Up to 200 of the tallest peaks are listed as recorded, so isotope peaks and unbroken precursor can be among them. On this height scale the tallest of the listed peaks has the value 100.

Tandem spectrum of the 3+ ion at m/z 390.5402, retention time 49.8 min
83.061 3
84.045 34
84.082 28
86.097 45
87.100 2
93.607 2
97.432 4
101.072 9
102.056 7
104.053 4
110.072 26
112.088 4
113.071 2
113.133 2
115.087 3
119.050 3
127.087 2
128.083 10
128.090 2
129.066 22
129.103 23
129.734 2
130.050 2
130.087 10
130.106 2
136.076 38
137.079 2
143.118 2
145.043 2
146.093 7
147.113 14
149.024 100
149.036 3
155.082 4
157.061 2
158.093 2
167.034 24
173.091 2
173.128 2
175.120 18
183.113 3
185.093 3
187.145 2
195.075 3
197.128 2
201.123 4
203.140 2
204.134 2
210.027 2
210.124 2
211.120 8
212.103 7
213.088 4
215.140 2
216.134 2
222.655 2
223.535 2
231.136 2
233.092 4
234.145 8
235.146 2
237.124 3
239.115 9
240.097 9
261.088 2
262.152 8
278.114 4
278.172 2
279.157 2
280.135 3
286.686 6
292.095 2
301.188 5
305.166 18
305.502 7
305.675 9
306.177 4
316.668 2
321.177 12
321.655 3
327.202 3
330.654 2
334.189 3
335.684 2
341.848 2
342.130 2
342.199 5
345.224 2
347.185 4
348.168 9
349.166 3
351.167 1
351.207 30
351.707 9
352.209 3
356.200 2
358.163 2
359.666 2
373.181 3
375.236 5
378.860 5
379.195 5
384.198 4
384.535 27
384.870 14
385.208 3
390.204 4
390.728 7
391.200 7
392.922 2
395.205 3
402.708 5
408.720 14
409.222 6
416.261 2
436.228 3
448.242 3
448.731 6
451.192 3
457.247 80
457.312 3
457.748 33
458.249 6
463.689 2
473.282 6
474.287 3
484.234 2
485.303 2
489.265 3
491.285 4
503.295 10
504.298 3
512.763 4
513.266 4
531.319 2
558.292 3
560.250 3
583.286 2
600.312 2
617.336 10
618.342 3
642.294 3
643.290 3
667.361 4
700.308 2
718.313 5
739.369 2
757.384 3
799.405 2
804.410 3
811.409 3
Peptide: QQPDEQLRR
Conf.: 0.90
Molecular formula: C47H80N18O17
Calculated monoisotopic mass: 1168.5949 Da
Error: +3.3 ppm
Matched intensity: 39%
Bond coverage: 6 of 8
From protein: Heterogeneous nuclear ribonucleoprotein L (Hnrnpl, Q8R081)
Residues: 20-28
Organism: Mus musculus
Neutral mass: 1168.599 Da
Order not fixed by the main ion series: L7-R8
Peak labels: 175.120 [y1], 222.655 [y3 2+], 286.686 [y4 2+], 351.207 [y5 2+], 408.720 [y6 2+], 457.247 [y7 2+], 305.166 [y7 3+], 158.093 [y1-NH3], 278.172 [y4-NH3 2+], 342.199 [y5-H2O 2+], 799.405 [y6-NH3], 448.242 [y7-H2O 2+], 448.731 [y7-NH3 2+], 512.763 [y8-NH3 2+], 239.115 [b2-H2O], 240.097 [b2-NH3], 451.192 [b4-H2O], 101.072 [a1], 384.535 [precursor-H2O 3+], 342.130 [internal-PDE], 84.045 [Imm-E-H2O], 86.097 [Imm-L/I], 102.056 [Imm-E], 112.088 [Imm-R-NH3], 87.100 [Imm-L/I iso1], 305.502 [y7 3+ iso1], 351.707 [y5 2+ iso1], 352.209 [y5 2+ iso2], 384.870 [precursor-H2O 3+ iso1], 385.208 [precursor-H2O 3+ iso2], 409.222 [y6 2+ iso1], 457.748 [y7 2+ iso1], 458.249 [y7 2+ iso2], 513.266 [y8-NH3 2+ iso1]

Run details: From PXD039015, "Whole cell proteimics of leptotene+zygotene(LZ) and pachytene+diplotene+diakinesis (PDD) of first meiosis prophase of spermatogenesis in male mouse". Taxon: Mus musculus. Proteins were proteolysed with trypsin. MS/MS on Q Exactive Plus, fragmentation by HCD.